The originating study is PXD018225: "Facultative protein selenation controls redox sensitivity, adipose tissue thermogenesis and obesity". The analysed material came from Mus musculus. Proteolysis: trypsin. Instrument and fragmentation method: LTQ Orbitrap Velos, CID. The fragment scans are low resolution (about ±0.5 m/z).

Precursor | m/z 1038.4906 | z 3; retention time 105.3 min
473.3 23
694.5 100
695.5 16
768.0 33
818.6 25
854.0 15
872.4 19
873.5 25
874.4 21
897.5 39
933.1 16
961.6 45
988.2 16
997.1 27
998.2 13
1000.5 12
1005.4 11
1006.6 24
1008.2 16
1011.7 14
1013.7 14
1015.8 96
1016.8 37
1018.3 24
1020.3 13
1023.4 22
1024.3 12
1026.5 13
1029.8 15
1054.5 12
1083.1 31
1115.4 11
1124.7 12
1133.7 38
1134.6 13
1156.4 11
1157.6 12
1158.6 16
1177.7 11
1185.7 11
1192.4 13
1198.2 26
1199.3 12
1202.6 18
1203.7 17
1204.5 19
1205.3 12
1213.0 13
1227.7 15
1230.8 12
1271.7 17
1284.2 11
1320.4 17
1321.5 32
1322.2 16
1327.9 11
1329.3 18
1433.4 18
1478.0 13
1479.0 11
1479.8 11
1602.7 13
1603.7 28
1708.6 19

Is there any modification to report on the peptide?
Yes, it is modified: acetylation on the N-terminus, N-ethylmaleimide on C21 and a TMT 6/10/11-plex tag on K26.

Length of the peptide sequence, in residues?
Length: 26 residues.

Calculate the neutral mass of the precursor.
The neutral mass is 3112.450 Da, from (m/z − 1.00728) × 3.

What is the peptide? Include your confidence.
[Acetyl]-ADDLDFETGDAGASATFPMQC[Nethylmaleimide]SALRK[TMT6plex]
Posterior probability: 99%

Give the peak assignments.
y9 2+ = 694.5, y10 2+ +F = 768.0, y11 2+ +T = 818.6, y12 2+ +A = 854.0, y13 2+ +S = 897.5, y14 2+ +A = 933.1, y15 2+ +G = 961.6, y16 2+ +A = 997.1, y17 2+ +D = 1054.5, y18 2+ +G = 1083.1, y19 2+ +T = 1133.7, y20 2+ +E = 1198.2, y21 2+ +F = 1271.7, y22 2+ +D = 1329.3, b11 = 1192.4, b21 2+ = 1156.4, b13 or y22-H2O 2+ = 1320.4

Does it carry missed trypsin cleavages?
1, C-terminal to R25.